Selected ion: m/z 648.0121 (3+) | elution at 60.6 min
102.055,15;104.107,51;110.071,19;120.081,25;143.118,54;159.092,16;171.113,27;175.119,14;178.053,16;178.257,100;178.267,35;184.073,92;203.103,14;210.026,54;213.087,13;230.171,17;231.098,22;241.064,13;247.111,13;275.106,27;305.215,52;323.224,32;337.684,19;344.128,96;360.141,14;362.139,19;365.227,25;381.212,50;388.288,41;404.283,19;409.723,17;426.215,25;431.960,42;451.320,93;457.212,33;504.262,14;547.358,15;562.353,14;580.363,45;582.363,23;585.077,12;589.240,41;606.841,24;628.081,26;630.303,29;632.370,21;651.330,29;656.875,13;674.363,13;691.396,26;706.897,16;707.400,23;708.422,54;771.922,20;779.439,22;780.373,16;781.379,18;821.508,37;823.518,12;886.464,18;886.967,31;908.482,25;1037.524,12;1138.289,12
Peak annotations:
mz,ion
102.055,imm E
120.081,imm F
143.118,a2
171.113,b2
175.119,y1
305.215,tag ion
504.262,y4
606.841,y7^2
651.330,y5
706.897,y9^2
707.400,y9^2 iso1
780.373,y6
886.464,y12^2
886.967,y12^2 iso1
Ranking:
1) AVTEETVK[+304.2071]EFMTPR - fairly confident
Modifications: a TMTpro tag on K8
Molecular formula: C79[13C]7H141N19[15N]2O27S
Calculated monoisotopic mass: 1941.0202 Da
Error: -2.9 ppm
Intensity explained: 19%
Bond coverage: 7 of 13
Protein's organism: Mus musculus

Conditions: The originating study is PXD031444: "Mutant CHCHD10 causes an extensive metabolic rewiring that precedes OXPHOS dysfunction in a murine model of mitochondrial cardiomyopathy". Species sampled: Mus musculus. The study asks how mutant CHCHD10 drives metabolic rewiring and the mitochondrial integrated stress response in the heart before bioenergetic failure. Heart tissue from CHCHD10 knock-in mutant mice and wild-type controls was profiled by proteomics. The sample: material: heart. Proteolysis was carried out with trypsin. MS/MS on Orbitrap Fusion Lumos, fragmentation by HCD.